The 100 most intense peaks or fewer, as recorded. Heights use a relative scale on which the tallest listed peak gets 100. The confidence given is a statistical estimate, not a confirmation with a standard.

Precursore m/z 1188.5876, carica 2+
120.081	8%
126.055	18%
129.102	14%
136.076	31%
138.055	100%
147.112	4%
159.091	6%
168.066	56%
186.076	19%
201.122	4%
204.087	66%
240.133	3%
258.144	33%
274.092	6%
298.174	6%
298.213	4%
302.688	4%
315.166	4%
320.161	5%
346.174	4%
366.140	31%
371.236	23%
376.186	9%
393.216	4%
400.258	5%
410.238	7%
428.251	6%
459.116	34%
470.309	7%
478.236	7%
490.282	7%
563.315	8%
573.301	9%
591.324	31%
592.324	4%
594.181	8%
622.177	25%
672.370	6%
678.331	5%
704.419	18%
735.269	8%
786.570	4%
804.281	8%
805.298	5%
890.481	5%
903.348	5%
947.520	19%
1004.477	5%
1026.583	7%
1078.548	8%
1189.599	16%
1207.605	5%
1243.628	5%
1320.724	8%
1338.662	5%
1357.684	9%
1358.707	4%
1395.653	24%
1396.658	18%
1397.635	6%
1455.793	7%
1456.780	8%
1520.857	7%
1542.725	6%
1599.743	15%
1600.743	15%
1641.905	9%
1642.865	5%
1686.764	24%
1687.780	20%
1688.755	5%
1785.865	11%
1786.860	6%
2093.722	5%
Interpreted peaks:
- y1 +K, 147.112
- y4 +TEL, 490.282
- y6 +LT, 704.419
- y7 +W, 890.481
- y8 +G, 947.520
- y9 +M, 1078.548
- y10 +E, 1207.605
- y11 +M, 1338.662
- y12 +G, 1395.653
- y13 +F, 1542.725
- y14 +G, 1599.743
- y15 +S, 1686.764
- b3 +SGL, 258.144
- b5 +LG, 428.251
- b6 +Y, 591.324
- b17, 1785.865
- y1-H2O, 129.102
- b3-H2O, 240.133
- b5-H2O, 410.238
- b6-H2O, 573.301
- b7-H2O, 672.370
- a5, 400.258
- a6, 563.315
- int. GYV, 320.161
- imm. F, 120.081
- imm. Y, 136.076
- imm. W, 159.091
- b6+i, 592.324
- y12+i, 1396.658
- y14+i, 1600.743
- y15+i, 1687.780
- b17+i, 1786.860
ID: SGLLGYVSGFGMEMGWLTTELK (confidence 99%)
Formula: C108H166N24O32S2
Matched intensity: 40%
Cleavages seen: 16 of 21
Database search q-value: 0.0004
Protein match: Complement C1r subcomponent-like protein (C1RL, Q9NZP8)
Location: 369-390
Organism: Homo sapiens
Measured neutral mass: 2375.161 Da

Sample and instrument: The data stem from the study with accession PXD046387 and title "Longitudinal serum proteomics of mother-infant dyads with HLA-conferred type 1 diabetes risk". The sample derives from Homo sapiens. Serum diluted in 8 M urea, reduced (DTT), alkylated (IAA), trypsin digested, SepPak desalted; 500 ng on EASY-nLC 1200 with 40 cm C18 column, Q Exactive HF, data-dependent top-15 HCD. Conditions of this sample: material: serum; clinical group: HLA-conferred type 1 diabetes risk. For digestion, trypsin was used. The spectra come from Q Exactive HF, and fragmentation was by HCD.